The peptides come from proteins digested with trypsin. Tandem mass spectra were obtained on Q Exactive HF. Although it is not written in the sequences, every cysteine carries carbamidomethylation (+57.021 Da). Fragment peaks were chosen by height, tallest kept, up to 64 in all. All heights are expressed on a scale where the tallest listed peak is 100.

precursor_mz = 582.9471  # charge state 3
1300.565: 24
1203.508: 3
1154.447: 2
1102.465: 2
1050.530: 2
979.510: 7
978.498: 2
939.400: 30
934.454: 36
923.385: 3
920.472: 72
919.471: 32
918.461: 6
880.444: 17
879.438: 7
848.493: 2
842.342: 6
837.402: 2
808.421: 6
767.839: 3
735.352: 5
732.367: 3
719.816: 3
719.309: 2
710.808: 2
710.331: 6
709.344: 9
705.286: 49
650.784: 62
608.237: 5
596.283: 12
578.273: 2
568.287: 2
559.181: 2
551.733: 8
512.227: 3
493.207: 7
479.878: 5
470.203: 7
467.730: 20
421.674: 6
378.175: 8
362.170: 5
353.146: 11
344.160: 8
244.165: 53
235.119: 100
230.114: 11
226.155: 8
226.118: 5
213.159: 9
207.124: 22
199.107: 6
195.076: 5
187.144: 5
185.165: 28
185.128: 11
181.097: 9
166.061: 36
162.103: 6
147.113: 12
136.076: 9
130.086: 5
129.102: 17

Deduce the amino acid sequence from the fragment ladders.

A precursor at m/z 582.9471 with charge 3+ means a neutral mass of 1745.819 Da.

The y ladder begins at 19.018 (water plus a proton) and is read from the C-terminus:
y1 147.113: +128.095 = K
y3 378.175: +231.062 = possibly A + C(+57.02)
y4 493.207: +115.032 = D
y5 608.237: +115.030 = D
y6 705.286: +97.049 = P
y7 842.342: +137.056 = H
y8 939.400: +97.058 = P
y9 1102.465: +163.065 = Y
y10 1203.508: +101.043 = T
y11 1300.565: +97.057 = P
Whole peptide (MH+) minus the last y ion: 446.26 = residues not identified by this step

b-ion ladder, read starting at the N-terminus, from a single proton (1.007):
b2 213.159: +212.152 = possibly L/I + V
b? 808.421: +595.262 = residues not identified by this step

The complement of y 1300.565 lies 234.11 from b 213.159: possibly A + Y, or F + S, or H + P

That gives {212.152}{234.11}PTYPHPDD{231.062}K; these steps do not settle the rest.

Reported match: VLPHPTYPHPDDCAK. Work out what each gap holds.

- VL: calculated 212.152, observed 212.152
- PH: calculated 234.112, observed 234.11
- C[Carbamidomethyl]A: calculated 231.068, observed 231.062
Whole peptide: calculated 1745.820 Da, measured 1745.819.

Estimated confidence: very high, 99%
Assigned peaks: 129.102 is y1-H2O; 130.086 is y1-NH3; 136.076 is imm. Y; 147.113 is y1; 185.165 is a2; 213.159 is b2; 344.160 is PTY-H2O internal; 353.146 is y6(2+); 362.170 is PTY internal; 378.175 is y3; 421.674 is y7(2+); 470.203 is y8(2+); 479.878 is y12(3+); 493.207 is y4; 512.227 is y13(3+); 551.733 is y9(2+); 559.181 is PDDCA internal; 596.283 is PHPTY internal; 608.237 is y5; 650.784 is y11(2+); 705.286 is y6; 710.808 is y12-NH3(2+); 719.309 is y12(2+); 719.816 is y12(2+)+i; 767.839 is y13(2+); 808.421 is b7; 842.342 is y7; 939.400 is y8; 1102.465 is y9; 1203.508 is y10; 1300.565 is y11